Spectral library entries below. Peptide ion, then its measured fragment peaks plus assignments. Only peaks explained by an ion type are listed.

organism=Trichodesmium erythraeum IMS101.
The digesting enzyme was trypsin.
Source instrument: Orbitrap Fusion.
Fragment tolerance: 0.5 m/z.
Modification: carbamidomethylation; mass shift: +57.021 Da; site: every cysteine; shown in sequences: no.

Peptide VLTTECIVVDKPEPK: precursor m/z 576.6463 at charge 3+
• 147.13 [11] (y1+)
• 185.10 [100] (a2+)
• 213.14 [38] (b2+)
• 226.13 [14] (y2-H2O+)
• 244.15 [44] (y2+)
• 355.16 [19] (y3-H2O+)
• 373.13 [16] (y3+)
• 453.21 [12] (y4-NH3+)
• 470.28 [43] (y4+)
• 513.25 [13] (y9++)
• 598.39 [43] (y5+)
• 599.31 [19] (y5+ M+1)
• 676.33 [11] (a6+)
• 704.35 [15] (b6+)
• 713.35 [32] (y6+)
• 758.36 [14] (y13++)
• 791.32 [15] (b14++)
• 812.44 [68] (y7+)
• 813.44 [38] (y7+ M+1)
• 911.50 [66] (y8+)
• 912.53 [40] (y8+ M+1)
• 1024.56 [15] (y9+)
Confidence in the match: 99%

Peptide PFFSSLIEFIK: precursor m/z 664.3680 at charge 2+
• 129.17 [6] (y1-H2O+)
• 147.09 [10] (y1+)
• 217.14 [100] (a2+)
• 243.12 [5] (y2-NH3+)
• 245.10 [46] (b2+)
• 260.15 [8] (y2+)
• 390.14 [13] (y3-NH3+)
• 392.19 [9] (b3+)
• 407.23 [30] (y3+)
• 408.24 [7] (y3+ M+1)
• 518.19 [8] (y4-H2O+)
• 536.29 [32] (y4+)
• 537.29 [10] (y4+ M+1)
• 548.24 [8] (b5-H2O+)
• 632.37 [6] (y5-NH3+)
• 649.35 [20] (y5+)
• 650.34 [8] (y5+ M+1)
• 661.27 [6] (b6-H2O+)
• 679.30 [7] (b6+)
• 762.48 [10] (y6+)
• 849.47 [15] (y7+)
• 936.52 [26] (y8+)
• 937.48 [15] (y8+ M+1)
• 1083.55 [38] (y9+)
• 1084.60 [21] (y9+ M+1)
• 1230.60 [16] (y10+)
• 1231.62 [11] (y10+ M+1)
Confidence in the match: 99%